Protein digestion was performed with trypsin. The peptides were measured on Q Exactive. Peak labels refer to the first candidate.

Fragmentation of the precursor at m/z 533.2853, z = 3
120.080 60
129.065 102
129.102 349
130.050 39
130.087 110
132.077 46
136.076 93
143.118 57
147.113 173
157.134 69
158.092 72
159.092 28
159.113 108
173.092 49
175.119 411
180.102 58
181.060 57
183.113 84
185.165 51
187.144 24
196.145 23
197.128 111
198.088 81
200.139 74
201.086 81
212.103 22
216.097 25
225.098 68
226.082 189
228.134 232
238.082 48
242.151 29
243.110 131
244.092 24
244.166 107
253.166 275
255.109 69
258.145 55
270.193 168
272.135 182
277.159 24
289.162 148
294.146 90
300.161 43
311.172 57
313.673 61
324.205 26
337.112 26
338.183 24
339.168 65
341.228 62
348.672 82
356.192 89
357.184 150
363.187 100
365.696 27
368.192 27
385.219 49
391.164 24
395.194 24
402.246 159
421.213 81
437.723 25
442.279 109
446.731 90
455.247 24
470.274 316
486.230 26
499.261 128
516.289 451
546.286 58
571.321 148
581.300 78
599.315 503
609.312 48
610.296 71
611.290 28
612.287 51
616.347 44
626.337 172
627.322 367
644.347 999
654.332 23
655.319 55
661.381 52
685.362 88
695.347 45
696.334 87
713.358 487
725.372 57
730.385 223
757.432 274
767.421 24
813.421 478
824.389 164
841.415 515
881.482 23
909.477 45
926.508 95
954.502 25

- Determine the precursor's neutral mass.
  A neutral mass of 1596.834 Da follows from (m/z − 1.00728) × 3.

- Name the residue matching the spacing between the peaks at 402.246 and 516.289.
  For a gap of 114.043, the match is asparagine (N), with residue mass 114.043.

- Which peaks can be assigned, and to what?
  175.119	y1 +R
289.162	y2 +N
402.246	y3 +L
516.289	y4 +N
644.347	y5 +Q
757.432	y6 +I
270.193	b2 +IR
341.228	b3 +A
470.274	b4 +E
599.315	b5 +E
300.161	b5 2+
713.358	b6 +N
357.184	b6 2+
841.415	b7 +Q
421.213	b7 2+
954.502	b8 +I
158.092	y1-NH3
272.135	y2-NH3
385.219	y3-NH3
499.261	y4-NH3
627.322	y5-NH3
253.166	b2-NH3
324.205	b3-NH3
581.300	b5-H2O
695.347	b6-H2O
696.334	b6-NH3
348.672	b6-NH3 2+
824.389	b7-NH3
442.279	a4
571.321	a5
685.362	a6
813.421	a7
926.508	a8
173.092	int AE-CO
200.139	int NL-CO
201.086	int AE
216.097	int EN-CO
226.082	int EN-H2O
228.134	int NL
242.151	int QI
243.110	int NQ
244.092	int EN
356.192	int NQI
486.230	int RAEE

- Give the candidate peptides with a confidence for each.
  IRAEENQIQNLNR
Match probability: 0.99

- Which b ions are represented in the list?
  b2, b3, b4, b5, b6, b7 and b8.

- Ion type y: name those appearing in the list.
  y1, y2, y3, y4, y5 and y6.